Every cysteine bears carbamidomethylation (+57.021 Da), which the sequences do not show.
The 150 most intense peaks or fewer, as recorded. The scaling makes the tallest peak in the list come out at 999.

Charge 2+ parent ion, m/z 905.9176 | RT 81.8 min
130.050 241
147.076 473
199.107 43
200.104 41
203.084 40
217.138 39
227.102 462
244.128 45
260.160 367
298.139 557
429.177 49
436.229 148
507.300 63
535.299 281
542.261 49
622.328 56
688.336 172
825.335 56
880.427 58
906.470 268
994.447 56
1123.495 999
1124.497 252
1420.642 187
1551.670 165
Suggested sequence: AQVHVSEEGGEPEAMLQ [0.99]
Modifications: none
Chemical formula: C75H119N21O29S
Monoisotopic mass: 1809.8203 Da
Explained intensity: 92%
Bond coverage: 10 of 16
Order taken from the database: A1-Q2, V3-H4, P12-A14
Fragment assignments: {"130.050": "y1-NH3", "147.076": "y1", "199.107": "internal-EP-CO", "200.104": "b2", "203.084": "internal-AM", "227.102": "internal-EP", "260.160": "y2", "298.139": "internal-PEA", "429.177": "internal-PEAM", "436.229": "b4", "507.300": "a5", "535.299": "b5", "542.261": "internal-PEAML", "622.328": "b6", "688.336": "y6", "880.427": "b8", "994.447": "b10", "1123.495": "b11", "1124.497": "b11 M+1", "1420.642": "b14", "1551.670": "b15"}

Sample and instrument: The sample was digested using trypsin. Measurements were performed with Q Exactive Plus as the instrument.